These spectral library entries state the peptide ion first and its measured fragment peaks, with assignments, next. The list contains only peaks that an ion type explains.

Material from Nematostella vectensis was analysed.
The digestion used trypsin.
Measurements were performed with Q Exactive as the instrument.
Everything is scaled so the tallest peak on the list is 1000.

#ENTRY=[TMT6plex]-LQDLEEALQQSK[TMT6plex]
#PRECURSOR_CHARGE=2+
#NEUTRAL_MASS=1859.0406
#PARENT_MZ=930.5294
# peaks
[230.1693 1000] = tag ion
[315.2581 178] = a1
[343.2529 329] = b1
[376.2745 316] = y1
[463.3059 284] = y2
[471.3117 155] = b2
[586.3381 651] = b3
[591.3643 182] = y3
[699.4219 130] = b4
[719.4223 217] = y4
[828.4630 217] = b5
[903.5433 164] = y6
[957.5050 259] = b6
[1028.5419 312] = b7
[1032.5841 144] = y7
[1141.6266 188] = b8
[1161.6259 106] = y8
[1269.6846 149] = b9
[1274.7103 222] = y9
[1389.7386 91] = y10
[1397.7402 77] = b10
[1517.7954 96] = y11
P(correct): 99%

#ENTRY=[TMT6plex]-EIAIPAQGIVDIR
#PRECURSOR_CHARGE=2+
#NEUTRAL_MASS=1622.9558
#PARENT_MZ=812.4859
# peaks
[158.0919 24] = y1-NH3
[175.1183 190] = y1
[230.1693 162] = tag ion
[271.1753 46] = y2-NH3
[288.2018 1000] = y2
[297.1546 42] = internal-PAQ
[331.2165 85] = a1
[354.1760 49] = internal-PAQG
[359.2113 291] = b1
[386.2019 22] = y3-NH3
[444.3004 60] = a2
[467.2598 39] = internal-PAQGI
[472.2954 192] = b2
[515.3370 39] = a3
[543.3320 565] = b3
[628.4208 65] = a4
[656.4158 462] = b4
[824.5049 34] = b6
[951.5230 21] = y9-NH3
[968.5485 373] = y9
[1009.5845 45] = b8
[1081.6327 62] = y10
[1152.6696 114] = y11
[1265.7523 93] = y12
[1336.7628 76] = b11
P(correct): 99%